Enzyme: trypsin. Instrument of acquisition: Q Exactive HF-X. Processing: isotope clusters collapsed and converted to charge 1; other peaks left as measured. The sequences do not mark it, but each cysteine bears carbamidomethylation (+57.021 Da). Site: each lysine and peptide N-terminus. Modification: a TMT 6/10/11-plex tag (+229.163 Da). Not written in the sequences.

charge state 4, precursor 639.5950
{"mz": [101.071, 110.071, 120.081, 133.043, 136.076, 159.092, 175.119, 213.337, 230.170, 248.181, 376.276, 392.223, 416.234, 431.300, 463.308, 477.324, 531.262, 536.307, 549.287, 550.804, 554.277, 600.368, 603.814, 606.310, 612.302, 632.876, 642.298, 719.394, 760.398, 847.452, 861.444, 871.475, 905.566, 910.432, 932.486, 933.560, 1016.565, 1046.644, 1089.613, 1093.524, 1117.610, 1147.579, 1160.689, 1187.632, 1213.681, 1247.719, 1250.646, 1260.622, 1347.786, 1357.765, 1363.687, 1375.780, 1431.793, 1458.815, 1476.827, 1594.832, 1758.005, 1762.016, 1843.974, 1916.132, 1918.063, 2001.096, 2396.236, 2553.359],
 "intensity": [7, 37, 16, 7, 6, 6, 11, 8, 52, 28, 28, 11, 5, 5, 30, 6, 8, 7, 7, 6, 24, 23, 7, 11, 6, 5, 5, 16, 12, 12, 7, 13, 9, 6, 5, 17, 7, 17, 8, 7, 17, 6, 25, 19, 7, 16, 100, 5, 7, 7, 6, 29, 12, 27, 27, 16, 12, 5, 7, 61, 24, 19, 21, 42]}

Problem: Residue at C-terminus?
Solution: K (lysine).

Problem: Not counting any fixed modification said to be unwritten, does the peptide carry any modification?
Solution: No modification to report.

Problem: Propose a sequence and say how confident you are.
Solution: {"KCSVINSQTFATCHSK": "firm, 99%"}

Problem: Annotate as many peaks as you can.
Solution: 101.071: Q immonium, 110.071: H immonium, 120.081: F immonium, 133.043: C(cam) immonium, 230.170: tag ion, 376.276: y1+, 463.308: y2+, 600.368: y3+, 760.398: y4+, 861.444: y5+, 905.566: a4+, 932.486: y6+, 933.560: b4+, 1046.644: b5+, 1160.689: b6+, 1247.719: b7+, 1347.786: a8+, 1357.765: b8-H2O+, 1375.780: b8+, 1458.815: b9-H2O+, 1476.827: b9+

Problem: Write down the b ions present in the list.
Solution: b4, b5, b6, b7, b8 and b9.

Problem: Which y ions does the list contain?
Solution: y1, y2, y3, y4, y5 and y6.